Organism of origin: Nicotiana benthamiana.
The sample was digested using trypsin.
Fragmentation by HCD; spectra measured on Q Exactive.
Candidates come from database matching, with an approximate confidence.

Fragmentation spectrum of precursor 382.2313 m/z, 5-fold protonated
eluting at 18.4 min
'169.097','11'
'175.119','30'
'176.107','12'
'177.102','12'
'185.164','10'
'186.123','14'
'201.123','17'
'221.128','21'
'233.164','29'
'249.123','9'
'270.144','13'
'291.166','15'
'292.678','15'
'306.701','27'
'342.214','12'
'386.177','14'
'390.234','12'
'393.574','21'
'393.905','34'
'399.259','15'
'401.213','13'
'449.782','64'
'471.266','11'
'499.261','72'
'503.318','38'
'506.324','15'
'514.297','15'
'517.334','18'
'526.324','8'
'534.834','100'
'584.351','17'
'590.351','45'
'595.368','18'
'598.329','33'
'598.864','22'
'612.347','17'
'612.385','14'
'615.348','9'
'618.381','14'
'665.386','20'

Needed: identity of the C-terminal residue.
Arginine, i.e. R.

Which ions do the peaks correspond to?
y1 +R 175.12 | y5++ 306.70 | y6++ +K(+57.02) 399.26 | y7++ +T 449.78 | y8++ +I 506.32 | y9++ +G 534.83 | y10++ +Q 598.86 | b5 598.33 | y5-NH3 595.37 | y9-NH3++ 526.32 | y10-NH3++ 590.35 | a2 185.16 | int. PA 169.10 | int. RDN 386.18 | int. LRDN 499.26

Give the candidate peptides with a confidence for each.
* VLRDNIQGITK(+57.02)PAIRR - 90%

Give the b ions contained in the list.
b5.

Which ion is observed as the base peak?
m/z 534.834 is assigned as y9++, that is, the last 9 residues (GITKPAIRR), charge 2+.

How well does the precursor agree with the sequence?
Taking 382.2318 as the calculated m/z, the error equals -1.2 ppm.

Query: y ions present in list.
y1, y5, y6, y7, y8, y9 and y10.